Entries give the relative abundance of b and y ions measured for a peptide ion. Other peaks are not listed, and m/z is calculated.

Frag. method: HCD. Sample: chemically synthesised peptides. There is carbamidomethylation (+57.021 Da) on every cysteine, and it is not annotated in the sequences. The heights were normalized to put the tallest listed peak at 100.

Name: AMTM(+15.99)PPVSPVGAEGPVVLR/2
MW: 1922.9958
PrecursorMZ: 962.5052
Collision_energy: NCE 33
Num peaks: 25
175.119 2 y1
203.085 2 b2
288.203 2 y2
304.133 8 b3
387.271 1 y3
451.168 4 b4
547.322 2 y11++
548.221 1 b5
583.393 1 y5
590.838 2 y12++
640.414 9 y6
688.898 4 y14++
737.425 100 y15++
744.342 2 b7
769.457 3 y7
810.943 1 y16++
831.374 2 b8
840.494 1 y8
897.515 9 y9
996.584 2 y10
1093.636 28 y11
1180.668 19 y12
1279.737 2 y13
1376.790 13 y14
1473.842 27 y15

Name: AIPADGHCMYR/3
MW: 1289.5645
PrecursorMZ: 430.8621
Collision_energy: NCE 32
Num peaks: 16
175.119 28 y1
185.128 22 b2
235.115 3 y3++
315.130 4 y4++
338.182 22 y2
383.660 35 y5++
412.171 47 y6++
469.223 34 y3
469.684 60 y7++
505.203 100 y8++
553.729 61 y9++
629.253 96 y4
766.312 16 y5
823.334 45 y6
938.361 44 y7
1009.398 35 y8

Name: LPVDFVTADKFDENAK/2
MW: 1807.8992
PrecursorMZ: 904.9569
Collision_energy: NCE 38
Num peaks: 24
147.113 37 y1
211.144 100 b2
218.150 29 y2
310.213 14 b3
332.193 29 y3
425.239 70 b4
461.235 43 y4
569.772 7 y10++
572.308 20 b5
576.262 37 y5
671.376 8 b6
723.331 36 y6
750.354 8 y13++
799.888 5 y14++
848.415 7 y15++
851.426 48 y7
958.488 4 b9
966.453 27 y8
1037.490 29 y9
1138.537 67 y10
1237.606 24 y11
1384.674 12 y12
1499.701 14 y13
1598.770 6 y14

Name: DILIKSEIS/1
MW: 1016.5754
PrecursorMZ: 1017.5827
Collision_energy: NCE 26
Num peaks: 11
229.118 20 b2
342.202 100 b3
455.286 40 b4
563.304 45 y5
583.381 6 b5
670.413 24 b6
676.388 20 y6
789.472 8 y7
799.456 52 b7
902.556 3 y8
912.540 54 b8

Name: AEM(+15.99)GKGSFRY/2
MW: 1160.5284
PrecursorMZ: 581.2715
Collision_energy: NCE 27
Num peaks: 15
182.081 46 y1
201.087 23 b2
267.123 8 b5++
348.122 13 b3
405.144 8 b4
407.714 10 y7++
481.232 100 y8++
490.735 27 b9++
533.239 10 b5
545.753 23 y9++
572.283 53 y4
629.304 100 y5
757.399 23 y6
814.421 68 y7
961.456 20 y8

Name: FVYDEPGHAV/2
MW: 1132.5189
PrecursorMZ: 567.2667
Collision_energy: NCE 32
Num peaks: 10
118.086 8 y1
189.123 6 y2
247.144 41 b2
326.182 26 y3
383.204 6 y4
480.257 91 y5
609.299 21 y6
724.326 31 y7
887.389 100 y8
986.458 5 y9

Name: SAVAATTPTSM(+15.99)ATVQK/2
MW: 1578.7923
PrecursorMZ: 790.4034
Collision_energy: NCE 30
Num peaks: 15
147.113 14 y1
159.076 16 b2
258.145 44 b3
275.171 12 y2
329.182 23 b4
400.219 17 b5
489.750 15 y9++
501.267 25 b6
626.316 8 y12++
978.492 100 y9
1079.540 27 y10
1180.588 36 y11
1206.567 16 b13
1251.625 25 y12
1322.662 7 y13

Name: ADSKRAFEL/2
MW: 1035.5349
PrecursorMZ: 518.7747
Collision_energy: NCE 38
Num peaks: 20
132.102 68 y1
187.071 52 b2
261.145 3 y2
274.103 4 b3
279.653 2 b5++
315.172 2 b6++
382.227 6 y6++
388.706 7 b7++
408.213 4 y3
425.743 54 y7++
453.227 13 b8++
483.256 27 y8++
558.299 24 b5
629.337 18 b6
635.351 43 y5
763.446 33 y6
776.405 29 b7
850.478 100 y7
905.448 34 b8
965.505 35 y8

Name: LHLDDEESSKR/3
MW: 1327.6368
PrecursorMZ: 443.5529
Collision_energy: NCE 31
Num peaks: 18
175.119 55 y1
239.143 27 y4++
251.150 100 b2
303.664 10 y5++
364.234 12 b3
368.185 10 y6++
390.246 22 y3
425.699 29 y7++
477.278 68 y4
483.212 36 y8++
539.754 94 y9++
594.288 24 b5
606.321 40 y5
608.284 35 y10++
723.331 26 b6
735.363 18 y6
850.390 17 y7
965.417 19 y8

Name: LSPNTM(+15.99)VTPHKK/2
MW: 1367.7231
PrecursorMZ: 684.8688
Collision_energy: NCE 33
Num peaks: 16
147.113 5 y1
201.123 6 b2
275.208 8 y2
412.267 3 y3
479.263 3 y8++
509.319 19 y4
536.284 5 y9++
584.811 100 y10++
610.367 8 y5
628.327 15 y11++
660.302 3 b6
709.436 6 y6
856.471 4 y7
957.519 10 y8
1071.562 5 y9
1168.614 7 y10

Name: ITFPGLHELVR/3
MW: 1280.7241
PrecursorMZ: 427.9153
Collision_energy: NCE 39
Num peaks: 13
175.119 87 y1
215.139 27 b2
274.187 11 y2
327.190 100 y5++
383.732 10 y6++
387.271 49 y3
412.243 22 y7++
460.769 71 y8++
516.314 84 y4
653.373 94 y5
766.457 25 y6
823.478 74 y7
920.531 61 y8

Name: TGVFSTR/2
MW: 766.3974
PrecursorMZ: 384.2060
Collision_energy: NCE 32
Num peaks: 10
159.076 31 b2
175.119 14 y1
255.637 2 y4++
258.145 6 b3
276.167 5 y2
305.171 1 y5++
363.199 32 y3
510.267 100 y4
609.336 22 y5
666.357 30 y6

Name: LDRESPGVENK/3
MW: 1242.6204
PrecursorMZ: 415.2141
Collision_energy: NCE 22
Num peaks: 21
147.113 3 y1
245.137 7 y4++
257.635 2 b4++
261.156 11 y2
301.151 19 b5++
322.174 100 y6++
349.677 16 b6++
365.690 4 y7++
378.188 14 b7++
390.198 18 y3
427.722 8 b8++
489.267 12 y4
492.243 3 b9++
508.262 9 y9++
514.262 4 b4
546.288 51 y5
565.775 50 y10++
601.294 63 b5
643.341 29 y6
730.373 2 y7
755.368 18 b7

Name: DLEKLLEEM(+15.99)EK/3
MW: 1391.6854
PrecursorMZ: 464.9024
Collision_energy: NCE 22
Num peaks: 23
147.113 2 y1
229.118 16 b2
276.155 1 y2
276.620 1 y4++
300.174 1 b5++
341.142 2 y5++
356.716 1 b6++
358.161 1 b3
397.684 3 y6++
421.237 1 b7++
423.191 3 y3
454.226 1 y7++
486.256 3 b4
518.273 10 y8++
552.233 11 y4
582.794 100 y9++
599.340 10 b5
639.336 3 y10++
681.276 16 y5
712.424 3 b6
794.360 4 y6
841.467 1 b7
907.444 4 y7